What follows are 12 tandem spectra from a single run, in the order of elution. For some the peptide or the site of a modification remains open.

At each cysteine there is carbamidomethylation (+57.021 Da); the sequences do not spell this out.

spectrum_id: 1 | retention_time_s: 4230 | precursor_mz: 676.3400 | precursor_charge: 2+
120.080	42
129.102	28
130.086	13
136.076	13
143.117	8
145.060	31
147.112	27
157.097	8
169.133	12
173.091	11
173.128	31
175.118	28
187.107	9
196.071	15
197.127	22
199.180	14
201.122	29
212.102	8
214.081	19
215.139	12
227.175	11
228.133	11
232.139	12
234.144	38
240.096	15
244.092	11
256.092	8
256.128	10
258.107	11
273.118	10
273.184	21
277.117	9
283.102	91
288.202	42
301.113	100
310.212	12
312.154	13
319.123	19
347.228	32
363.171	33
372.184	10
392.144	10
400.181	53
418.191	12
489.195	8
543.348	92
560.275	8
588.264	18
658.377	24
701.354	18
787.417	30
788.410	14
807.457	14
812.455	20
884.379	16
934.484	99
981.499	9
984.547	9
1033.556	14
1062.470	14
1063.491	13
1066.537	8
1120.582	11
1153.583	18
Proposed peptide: [Carbamyl]-TSSVFEDPVISK, 0.99
Molecular formula: C59H94N14O22
Monoisotopic mass: 1350.6667 Da
Explained intensity: 59%
Residues whose order the peaks leave open: P8-V9
Assignments:
301.113  b3-H2O
934.484  y8
543.348  y5
400.181  b4-H2O
120.080  imm F
234.144  y2
347.228  y3
173.128  int(IS-CO)
145.060  b1
787.417  y7
201.122  int(IS)
129.102  y1-H2O
147.112  y1
658.377  y6
197.127  int(PV)
214.081  b2-H2O
319.123  b3
1033.556  y9
130.086  y1-NH3
312.154  int(DPV)
169.133  int(PV-CO)
310.212  int(PVI)
418.191  b4
1120.582  y10
392.144  int(FED)
187.107  int(SV)
277.117  int(FE)
489.195  int(FEDP)

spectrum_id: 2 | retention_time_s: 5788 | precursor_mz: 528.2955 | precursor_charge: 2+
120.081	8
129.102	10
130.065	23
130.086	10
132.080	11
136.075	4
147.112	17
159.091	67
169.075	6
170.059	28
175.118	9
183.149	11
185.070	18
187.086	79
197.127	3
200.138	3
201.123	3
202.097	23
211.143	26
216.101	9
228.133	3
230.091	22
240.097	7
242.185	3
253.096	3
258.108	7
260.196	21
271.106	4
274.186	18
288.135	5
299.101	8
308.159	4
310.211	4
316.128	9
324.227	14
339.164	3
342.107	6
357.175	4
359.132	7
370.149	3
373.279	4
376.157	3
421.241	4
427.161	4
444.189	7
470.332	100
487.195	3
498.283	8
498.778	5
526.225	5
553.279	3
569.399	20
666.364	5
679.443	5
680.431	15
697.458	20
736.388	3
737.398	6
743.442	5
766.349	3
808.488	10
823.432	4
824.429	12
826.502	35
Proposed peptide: [Carbamyl]-WEQVPLIK, 0.99
Molecular formula: C50H78N12O13
Monoisotopic mass: 1054.5811 Da
Explained intensity: 58%
Residues whose order the peaks leave open: none
Assignments:
470.332  y4
159.091  imm W
826.502  y7
211.143  int(PL)
202.097  a1
230.091  b1
260.196  y2
569.399  y5
697.458  y6
147.112  y1
680.431  y6-NH3
324.227  int(PLI)
183.149  int(PL-CO)
808.488  y7-H2O
129.102  y1-H2O
130.086  y1-NH3
359.132  b2
258.108  int(EQ)
240.097  int(EQ-H2O)
357.175  int(EQV)
310.211  int(VPL)
373.279  y3
228.133  int(QV)
339.164  int(EQV-H2O)
487.195  b3
242.185  y2-H2O
197.127  int(VP)
200.138  int(QV-CO)

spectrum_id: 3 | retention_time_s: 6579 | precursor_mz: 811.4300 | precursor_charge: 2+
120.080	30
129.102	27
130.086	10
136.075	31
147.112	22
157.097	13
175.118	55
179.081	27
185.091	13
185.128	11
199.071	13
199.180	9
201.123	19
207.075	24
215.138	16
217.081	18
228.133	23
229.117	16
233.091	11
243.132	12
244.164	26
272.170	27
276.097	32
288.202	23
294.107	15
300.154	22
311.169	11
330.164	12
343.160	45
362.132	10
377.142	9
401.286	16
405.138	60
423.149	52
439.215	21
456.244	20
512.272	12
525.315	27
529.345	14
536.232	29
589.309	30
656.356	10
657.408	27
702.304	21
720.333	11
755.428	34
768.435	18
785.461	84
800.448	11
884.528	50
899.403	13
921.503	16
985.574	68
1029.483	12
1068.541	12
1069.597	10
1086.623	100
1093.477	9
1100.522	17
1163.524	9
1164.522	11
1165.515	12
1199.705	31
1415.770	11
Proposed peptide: [Carbamyl]-YSELTTVQQQLIR, 0.99
Molecular formula: C70H116N20O24
Monoisotopic mass: 1620.8471 Da
Explained intensity: 59%
Residues whose order the peaks leave open: none
Assignments:
1086.623  y9
785.461  y6
985.574  y8
405.138  b3-H2O
175.118  y1
423.149  b3
884.528  y7
276.097  b2-H2O
136.075  imm Y
1199.705  y10
536.232  b4
179.081  a1
657.408  y5
207.075  b1
228.133  int(VQ)
288.202  y2
201.123  int(TV)
768.435  y6-NH3
217.081  int(SE)
401.286  y3
215.138  int(LT)
294.107  b2
529.345  y4
199.071  int(SE-H2O)
243.132  int(EL)
330.164  int(SEL)
1415.770  y12
1069.597  y9-NH3

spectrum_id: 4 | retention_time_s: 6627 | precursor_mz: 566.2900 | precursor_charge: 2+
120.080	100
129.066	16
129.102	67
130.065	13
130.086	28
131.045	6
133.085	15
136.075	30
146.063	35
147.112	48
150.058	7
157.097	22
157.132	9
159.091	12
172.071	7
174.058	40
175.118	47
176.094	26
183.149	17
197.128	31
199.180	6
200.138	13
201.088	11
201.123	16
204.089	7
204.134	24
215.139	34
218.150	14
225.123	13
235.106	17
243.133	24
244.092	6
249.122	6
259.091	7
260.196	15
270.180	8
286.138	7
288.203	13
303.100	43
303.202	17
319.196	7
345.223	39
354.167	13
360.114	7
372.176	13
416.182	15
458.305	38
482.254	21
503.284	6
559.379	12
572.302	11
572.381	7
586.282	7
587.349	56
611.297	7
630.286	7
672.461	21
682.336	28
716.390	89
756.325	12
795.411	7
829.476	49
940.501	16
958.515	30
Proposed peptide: [Acetyl]-MELEELGIR, 0.90
Molecular formula: C48H82N12O17S
Monoisotopic mass: 1130.5642 Da
Explained intensity: 38%
Residues whose order the peaks leave open: none
Assignments:
716.390  y6
587.349  y5
829.476  y7
175.118  y1
303.100  b2
174.058  b1
345.223  y3
458.305  y4
146.063  a1
958.515  y8
940.501  y8-H2O
416.182  b3
354.167  int(ELE-H2O)
372.176  int(ELE)
288.203  y2

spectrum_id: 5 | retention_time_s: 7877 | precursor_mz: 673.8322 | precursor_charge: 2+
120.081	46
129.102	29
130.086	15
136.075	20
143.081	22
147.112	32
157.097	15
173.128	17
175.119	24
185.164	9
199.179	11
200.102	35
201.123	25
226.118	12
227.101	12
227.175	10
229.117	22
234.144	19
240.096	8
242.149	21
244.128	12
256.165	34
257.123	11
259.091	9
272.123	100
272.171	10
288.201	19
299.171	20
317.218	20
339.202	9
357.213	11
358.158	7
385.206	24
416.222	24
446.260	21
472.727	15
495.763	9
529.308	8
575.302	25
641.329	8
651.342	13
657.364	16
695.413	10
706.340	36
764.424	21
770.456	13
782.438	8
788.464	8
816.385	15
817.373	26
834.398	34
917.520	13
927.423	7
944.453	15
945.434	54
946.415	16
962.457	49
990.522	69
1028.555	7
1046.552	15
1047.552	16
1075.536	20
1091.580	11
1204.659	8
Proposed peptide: [Carbamyl]-DLLQQMEEGLK, 0.99
Molecular formula: C56H95N15O21S
Monoisotopic mass: 1345.6548 Da
Explained intensity: 48%
Residues whose order the peaks leave open: D1-L2, G9-L10
Assignments:
272.123  b2
945.434  y8-NH3
962.457  y8
706.340  y6
834.398  y7
147.112  y1
129.102  y1-H2O
817.373  y7-NH3
575.302  y5
385.206  b3
446.260  y4
242.149  int(LQ)
1075.536  y9
317.218  y3
944.453  y8-H2O
130.086  y1-NH3
816.385  y7-H2O
472.727  y8-H2O++
244.128  a2
199.179  int(LL-CO)
357.213  a3
257.123  int(QQ)
227.175  int(LL)
259.091  int(EE)
641.329  b5

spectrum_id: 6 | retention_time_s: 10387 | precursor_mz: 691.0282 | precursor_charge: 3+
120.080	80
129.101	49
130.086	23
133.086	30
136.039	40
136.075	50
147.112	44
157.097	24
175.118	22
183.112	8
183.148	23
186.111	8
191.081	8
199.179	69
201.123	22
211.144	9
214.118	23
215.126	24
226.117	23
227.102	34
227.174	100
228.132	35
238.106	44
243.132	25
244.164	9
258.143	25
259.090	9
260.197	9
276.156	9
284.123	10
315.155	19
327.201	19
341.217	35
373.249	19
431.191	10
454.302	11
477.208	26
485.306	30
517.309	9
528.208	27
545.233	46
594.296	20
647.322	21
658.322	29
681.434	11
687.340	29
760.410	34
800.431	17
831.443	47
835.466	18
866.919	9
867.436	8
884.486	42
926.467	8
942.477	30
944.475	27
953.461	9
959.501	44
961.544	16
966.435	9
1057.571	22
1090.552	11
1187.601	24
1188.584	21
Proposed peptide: ILLPEGFNPMQALEELEK, 0.99
Molecular formula: C94H151N21O29S
Monoisotopic mass: 2070.0707 Da
Explained intensity: 46%
Residues whose order the peaks leave open: L3-N8, E14-L16
Assignments:
227.174  b2
120.080  imm F
199.179  a2
129.101  y1-H2O
831.443  y7
545.233  int(PEGFN)
147.112  y1
959.501  y8
884.486  b8
760.410  y6
942.477  y8-NH3
258.143  y2-H2O
1187.601  y10
130.086  y1-NH3
647.322  y5
594.296  y10++
315.155  y5-H2O++
1090.552  y9
284.123  int(PEG)
431.191  int(PEGF)
276.156  y2

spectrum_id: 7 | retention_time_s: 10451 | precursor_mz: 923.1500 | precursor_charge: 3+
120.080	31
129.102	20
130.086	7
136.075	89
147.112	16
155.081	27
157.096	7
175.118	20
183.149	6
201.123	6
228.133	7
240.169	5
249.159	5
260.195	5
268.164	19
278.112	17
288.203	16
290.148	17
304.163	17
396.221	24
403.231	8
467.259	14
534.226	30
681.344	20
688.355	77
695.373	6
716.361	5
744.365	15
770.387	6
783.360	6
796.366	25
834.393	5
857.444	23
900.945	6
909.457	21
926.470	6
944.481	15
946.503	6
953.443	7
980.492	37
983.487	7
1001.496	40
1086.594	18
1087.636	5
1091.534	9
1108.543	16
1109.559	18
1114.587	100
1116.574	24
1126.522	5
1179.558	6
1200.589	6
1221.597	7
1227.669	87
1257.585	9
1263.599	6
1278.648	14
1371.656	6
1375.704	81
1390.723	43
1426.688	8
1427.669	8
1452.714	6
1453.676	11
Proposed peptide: [Acetyl]-QVEHPLLSGLLYPGLQALDEEYLK, 0.90
Molecular formula: C128H199N29O39
Monoisotopic mass: 2766.4480 Da
Explained intensity: 40%
Residues whose order the peaks leave open: Q1-S8, G9-Y12, G14-L15, E20-Y22
Assignments:
136.075  imm Y
1375.704  y12
688.355  y12++
980.492  y8
796.366  y6
396.221  int(PGLQ)
909.457  y7
129.102  y1-H2O
681.344  y5
268.164  int(PGL)
147.112  y1
1108.543  y9
467.259  int(PGLQA)
1278.648  y11
1091.534  y9-NH3
130.086  y1-NH3
946.503  b8
260.195  y2

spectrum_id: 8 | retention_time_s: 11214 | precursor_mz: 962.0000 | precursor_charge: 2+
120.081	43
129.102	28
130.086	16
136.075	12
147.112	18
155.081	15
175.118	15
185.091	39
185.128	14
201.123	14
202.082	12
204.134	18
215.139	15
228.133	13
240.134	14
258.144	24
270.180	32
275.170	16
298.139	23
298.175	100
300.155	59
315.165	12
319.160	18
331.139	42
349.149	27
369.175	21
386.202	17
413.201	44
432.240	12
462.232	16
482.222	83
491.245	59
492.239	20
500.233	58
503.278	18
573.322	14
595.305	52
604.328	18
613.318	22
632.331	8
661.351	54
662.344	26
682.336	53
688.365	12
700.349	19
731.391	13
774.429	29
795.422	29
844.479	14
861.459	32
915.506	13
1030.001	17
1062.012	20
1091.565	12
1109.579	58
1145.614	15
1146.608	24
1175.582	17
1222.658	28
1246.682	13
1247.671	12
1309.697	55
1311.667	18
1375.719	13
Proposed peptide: [Carbamyl]-AALDSLSLFTSLGLSEQK, 0.99
Molecular formula: C84H139N21O30
Monoisotopic mass: 1921.9997 Da
Explained intensity: 33%
Residues whose order the peaks leave open: A1-L6, F9-T10, S15-E16
Assignments:
300.155  int(ALD)
491.245  y4
1109.579  y10
1309.697  y12
661.351  y6
120.081  imm F
861.459  y8
774.429  y7
1222.658  y11
129.102  y1-H2O
258.144  y2-NH3
147.112  y1
604.328  y5
386.202  y3-H2O
275.170  y2
130.086  y1-NH3
1091.565  y10-H2O

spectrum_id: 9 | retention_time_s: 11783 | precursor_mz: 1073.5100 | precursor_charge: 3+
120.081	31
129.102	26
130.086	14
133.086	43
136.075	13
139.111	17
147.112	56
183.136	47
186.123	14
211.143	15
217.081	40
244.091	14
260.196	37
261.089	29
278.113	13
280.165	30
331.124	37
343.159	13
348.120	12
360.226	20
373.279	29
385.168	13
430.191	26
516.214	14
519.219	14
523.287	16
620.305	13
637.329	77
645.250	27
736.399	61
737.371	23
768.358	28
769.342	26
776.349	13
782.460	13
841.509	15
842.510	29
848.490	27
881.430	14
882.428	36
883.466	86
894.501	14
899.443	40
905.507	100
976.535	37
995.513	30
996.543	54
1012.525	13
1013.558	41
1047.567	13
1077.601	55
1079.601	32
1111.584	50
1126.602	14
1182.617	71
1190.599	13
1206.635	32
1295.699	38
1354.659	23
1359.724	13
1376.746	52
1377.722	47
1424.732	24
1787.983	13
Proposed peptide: SEMESVLAQLDNYGQQELADLFVNYNVK selected as M+1, 0.65 or SEMESVLAQLDNYGQ[Deamidated]QELADLFVNYNVK, 0.05 or SEMESVLAQLDNYGQQ[Deamidated]ELADLFVNYNVK, 0.05 or anything else, 0.25
Assignments for the leading candidate:
883.466  y7
637.329  y5
1182.617  y10
736.399  y6
147.112  y1
996.543  y8
1111.584  y9
217.081  b2
1295.699  y11
120.081  imm F
645.250  b6-H2O
129.102  y1-H2O
1424.732  y12
360.226  y3
523.287  y4
130.086  y1-NH3
620.305  y5-NH3
776.349  b7
136.075  imm Y
343.159  int(LDN)
348.120  b3

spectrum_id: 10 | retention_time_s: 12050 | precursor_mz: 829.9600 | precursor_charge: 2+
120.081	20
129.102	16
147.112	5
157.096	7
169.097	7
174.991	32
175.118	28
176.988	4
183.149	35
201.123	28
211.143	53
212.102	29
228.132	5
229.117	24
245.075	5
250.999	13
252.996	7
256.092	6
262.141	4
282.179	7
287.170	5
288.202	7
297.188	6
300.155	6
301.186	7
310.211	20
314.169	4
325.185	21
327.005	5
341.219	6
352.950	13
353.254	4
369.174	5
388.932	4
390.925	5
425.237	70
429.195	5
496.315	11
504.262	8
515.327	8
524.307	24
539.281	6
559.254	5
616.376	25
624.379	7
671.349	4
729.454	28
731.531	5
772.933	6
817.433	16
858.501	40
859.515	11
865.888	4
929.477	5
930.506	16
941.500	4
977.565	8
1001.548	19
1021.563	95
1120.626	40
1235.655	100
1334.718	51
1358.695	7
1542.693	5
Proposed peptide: [Carbamyl]-APLVDVYELTNLLR, 0.90
Molecular formula: C75H123N19O23
Monoisotopic mass: 1657.9039 Da
Explained intensity: 65%
Residues whose order the peaks leave open: N11-L12
Assignments:
1235.655  y10
1021.563  y8
425.237  int(PLVD)
211.143  int(PL)
1334.718  y11
1120.626  y9
858.501  y7
183.149  int(PL-CO)
212.102  b2
729.454  y6
175.118  y1
616.376  y5
524.307  int(PLVDV)
325.185  b3
310.211  int(PLV)
515.327  y4
288.202  y2
297.188  a3
772.933  y13++
341.219  int(NLL)
539.281  b5
228.132  int(NL)
314.169  int(VDV)

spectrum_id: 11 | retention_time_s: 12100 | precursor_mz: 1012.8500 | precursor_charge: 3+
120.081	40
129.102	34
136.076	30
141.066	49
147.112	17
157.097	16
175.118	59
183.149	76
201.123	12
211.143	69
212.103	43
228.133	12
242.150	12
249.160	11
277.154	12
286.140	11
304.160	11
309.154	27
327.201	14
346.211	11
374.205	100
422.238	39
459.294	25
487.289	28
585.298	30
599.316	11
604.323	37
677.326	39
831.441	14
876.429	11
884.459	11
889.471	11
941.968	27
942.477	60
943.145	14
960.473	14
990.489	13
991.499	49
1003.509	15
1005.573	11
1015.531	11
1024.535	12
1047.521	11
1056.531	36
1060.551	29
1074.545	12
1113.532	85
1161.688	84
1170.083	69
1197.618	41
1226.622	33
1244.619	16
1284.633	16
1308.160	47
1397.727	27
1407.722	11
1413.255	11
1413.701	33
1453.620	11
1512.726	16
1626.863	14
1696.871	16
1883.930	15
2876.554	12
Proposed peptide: [Carbamyl]-PAPIYILDEVDAALDLSHTQNIGQMLR, 0.99
Molecular formula: C133H214N36O43S
Monoisotopic mass: 3035.5386 Da
Explained intensity: 67%
Residues whose order the peaks leave open: D8-E9, A13-D15, T19-Q20, N21-I22, G23-L26
Assignments:
374.205  int(PIY)
1113.532  y20++
183.149  int(PI-CO)
211.143  int(PI)
1170.083  y21++
942.477  y8-NH3
175.118  y1
991.499  y18++
141.066  b1
1308.160  y23++
212.103  b2
1197.618  y10
422.238  b4
604.323  y5
1226.622  y22++
585.298  b5
136.076  imm Y
1060.551  y9
487.289  int(PIYI)
309.154  b3
1397.727  y12
941.968  y17++
1284.633  y11
1696.871  y15
831.441  y7
228.133  int(NI)
277.154  int(IY)
201.123  int(LS)
249.160  int(IY-CO)
884.459  y16++
1047.521  y19-NH3++
599.316  y10++
286.140  int(VDA)

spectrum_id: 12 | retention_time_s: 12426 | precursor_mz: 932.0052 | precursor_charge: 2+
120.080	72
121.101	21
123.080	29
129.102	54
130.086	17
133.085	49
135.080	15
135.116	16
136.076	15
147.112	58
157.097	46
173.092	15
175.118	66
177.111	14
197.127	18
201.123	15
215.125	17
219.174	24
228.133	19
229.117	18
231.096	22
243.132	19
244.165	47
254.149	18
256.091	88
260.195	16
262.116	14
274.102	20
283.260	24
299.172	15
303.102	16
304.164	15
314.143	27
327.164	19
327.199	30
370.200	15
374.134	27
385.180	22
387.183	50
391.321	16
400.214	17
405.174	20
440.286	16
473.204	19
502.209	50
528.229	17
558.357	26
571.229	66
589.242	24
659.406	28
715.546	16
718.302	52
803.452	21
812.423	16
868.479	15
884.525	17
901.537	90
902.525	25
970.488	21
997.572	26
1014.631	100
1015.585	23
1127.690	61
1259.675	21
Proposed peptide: [Carbamyl]-TELDSFLIEITANILK, 0.99
Molecular formula: C84H139N19O28
Monoisotopic mass: 1862.0037 Da
Explained intensity: 53%
Residues whose order the peaks leave open: T1-E2, E9-I10, A12-I14
Assignments:
1014.631  y9
901.537  y8
256.091  b2-H2O
120.080  imm F
571.229  b5-H2O
1127.690  y10
147.112  y1
129.102  y1-H2O
718.302  b6-H2O
387.183  b3
502.209  b4
659.406  y6
997.572  y9-NH3
558.357  y5
589.242  b5
274.102  b2
228.133  int(NI)
243.132  int(EL)
229.117  int(LD)
400.214  int(ITAN)
130.086  y1-NH3
260.195  y2
201.123  int(LD-CO)
173.092  int(TA)

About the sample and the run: Organism of origin: Homo sapiens. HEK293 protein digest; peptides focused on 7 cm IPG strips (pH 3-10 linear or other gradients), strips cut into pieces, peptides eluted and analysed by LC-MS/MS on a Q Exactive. Sample details: run type: fraction series; strain: HEK293; material: cells; dose: 1 mg peptide; fraction: 01. The protein sample was treated with trypsin for digestion. For these spectra the fragmentation method was HCD.